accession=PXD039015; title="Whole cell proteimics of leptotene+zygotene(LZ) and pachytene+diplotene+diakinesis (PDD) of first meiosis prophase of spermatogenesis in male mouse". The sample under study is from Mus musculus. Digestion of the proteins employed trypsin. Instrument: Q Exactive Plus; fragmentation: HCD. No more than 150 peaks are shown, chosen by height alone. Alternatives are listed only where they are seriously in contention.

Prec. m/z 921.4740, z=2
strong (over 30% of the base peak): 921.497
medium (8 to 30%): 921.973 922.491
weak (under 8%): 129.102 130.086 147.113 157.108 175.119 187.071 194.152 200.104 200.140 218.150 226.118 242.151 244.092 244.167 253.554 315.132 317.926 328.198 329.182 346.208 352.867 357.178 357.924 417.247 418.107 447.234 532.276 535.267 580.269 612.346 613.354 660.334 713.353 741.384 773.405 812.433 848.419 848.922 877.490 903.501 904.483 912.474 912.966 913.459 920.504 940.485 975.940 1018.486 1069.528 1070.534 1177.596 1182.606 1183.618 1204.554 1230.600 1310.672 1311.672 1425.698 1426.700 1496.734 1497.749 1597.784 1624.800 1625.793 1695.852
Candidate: RLVQDEAQELQDAQAK
Match probability: 99%
Mods: none; Elemental formula: C76H128N24O29; Calculated monoisotopic mass: 1840.9279 Da; Mass error: +3.0 ppm; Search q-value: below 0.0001; Taxon: Mus musculus
Fragment assignments: 147.113 y1, 218.150 y2, 346.208 y3, 417.247 y4, 532.276 y5, 660.334 y6, 1230.600 y11, 612.346 b5, 741.384 b6, 812.433 b7, 940.485 b8, 1069.528 b9, 535.267 b9^2, 1182.606 b10, 1310.672 b11, 1425.698 b12, 713.353 b12^2, 1496.734 b13, 1624.800 b14, 848.419 b15^2, 129.102 y1-H2O, 130.086 y1-NH3, 200.140 y2-H2O, 328.198 y3-H2O, 329.182 y3-NH3, 912.474 parent-H2O^2, 912.966 parent-NH3^2, 187.071 int. DA, 200.104 int. AQ, 242.151 int. LQ, 244.092 int. QD, 315.132 int. QDA, 357.178 int. LQD, 613.354 b5 isotope, 848.922 b15^2 isotope, 1070.534 b9 isotope, 1183.618 b10 isotope, 1311.672 b11 isotope, 1426.700 b12 isotope, 1497.749 b13 isotope, 1625.793 b14 isotope